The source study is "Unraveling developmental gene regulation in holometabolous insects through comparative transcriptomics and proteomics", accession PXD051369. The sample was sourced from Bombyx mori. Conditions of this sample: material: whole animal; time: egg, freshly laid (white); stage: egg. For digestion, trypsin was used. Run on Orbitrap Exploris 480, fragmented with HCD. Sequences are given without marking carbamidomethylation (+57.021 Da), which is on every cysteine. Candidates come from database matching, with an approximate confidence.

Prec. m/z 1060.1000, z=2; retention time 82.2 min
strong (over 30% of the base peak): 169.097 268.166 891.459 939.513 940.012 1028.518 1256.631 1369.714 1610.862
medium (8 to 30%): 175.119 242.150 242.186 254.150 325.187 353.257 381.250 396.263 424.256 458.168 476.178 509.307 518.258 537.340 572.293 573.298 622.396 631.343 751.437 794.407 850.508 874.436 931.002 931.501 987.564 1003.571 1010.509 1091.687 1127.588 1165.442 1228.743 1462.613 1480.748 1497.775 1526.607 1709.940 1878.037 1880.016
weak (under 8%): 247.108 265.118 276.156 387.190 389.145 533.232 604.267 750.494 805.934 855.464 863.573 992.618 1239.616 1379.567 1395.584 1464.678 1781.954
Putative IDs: {"IKPAVLQIEVHPYLNQEK": 0.99}
Chemical formula: C98H159N25O27; Monoisotopic mass: 2118.1837 Da; Error: +0.8 ppm; Explained intensity: 74%; Cleavages seen: 13 of 17; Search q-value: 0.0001; Precursor neutral mass: 2118.185 Da
Peak assignments:
  891.459 y7
  940.012 y16^2+ isotope
  268.166 int(PAV)
  939.513 y16^2+
  169.097 int(PA)
  1028.518 y8
  1256.631 y10
  1610.862 y13
  1369.714 y11
  509.307 int(PAVLQ)
  381.250 int(PAVL)
  1497.775 y12
  518.258 y4
  1127.588 y9
  622.396 int(PAVLQI)
  1480.748 y12-NH3
  1228.743 b11
  631.343 y5
  1010.509 y8-H2O
  874.436 y7-NH3
  931.501 y16-NH3^2+ isotope
  396.263 int(KPAV)
  242.186 b2
  537.340 b10-H2O^2+
  1091.687 b10
  794.407 y6
  931.002 y16-NH3^2+
  242.150 int(LQ)
  1709.940 y14
  750.494 b7
  805.934 y13^2+
  992.618 b9
  1239.616 y10-NH3
  863.573 b8
  855.464 y14^2+
  276.156 y2
  387.190 y3-NH3